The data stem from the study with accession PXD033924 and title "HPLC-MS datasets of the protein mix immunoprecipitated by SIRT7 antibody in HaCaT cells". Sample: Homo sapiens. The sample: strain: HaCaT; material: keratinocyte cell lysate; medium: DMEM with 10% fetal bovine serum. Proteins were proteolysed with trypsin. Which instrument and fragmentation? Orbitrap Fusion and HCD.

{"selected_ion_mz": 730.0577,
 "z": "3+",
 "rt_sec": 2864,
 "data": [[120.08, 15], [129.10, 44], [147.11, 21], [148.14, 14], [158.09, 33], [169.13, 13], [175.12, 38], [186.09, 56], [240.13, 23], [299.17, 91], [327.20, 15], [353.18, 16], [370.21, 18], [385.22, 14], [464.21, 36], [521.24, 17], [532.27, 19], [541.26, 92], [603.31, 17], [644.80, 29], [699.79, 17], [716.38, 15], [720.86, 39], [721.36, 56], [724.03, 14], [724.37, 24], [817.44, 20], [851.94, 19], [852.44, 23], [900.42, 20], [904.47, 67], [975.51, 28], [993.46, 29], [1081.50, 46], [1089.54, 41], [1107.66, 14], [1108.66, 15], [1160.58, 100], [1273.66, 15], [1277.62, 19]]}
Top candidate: VPAAFPTKVPVPGPGSGGNGPER (0.60); alternatively none of these (0.40)
Peak annotations:
| m/z | ion |
|---|---|
| 120.08 | imm. F |
| 158.09 | y1-17 |
| 169.13 | a2 |
| 175.12 | y1 |
| 240.13 | PAA internal |
| 327.20 | PTK internal |
| 464.21 | y10^2+ |
| 541.26 | y12^2+ |
| 724.37 | precursor-17^3+ |
| 851.94 | y18^2+ |
| 852.44 | y18^2+ isotope |
| 1081.50 | y12 |
| 1107.66 | b11 |
| 1108.66 | b11 isotope |
| 1277.62 | y14 |
Likely also present: NAIANASTLAEVER (2+), giving b2 186.09, b3 299.17, b4 370.21, y4 532.27, y5 603.31, y7 817.44, y8 904.47, y9 975.51, y10 1089.54, y11 1160.58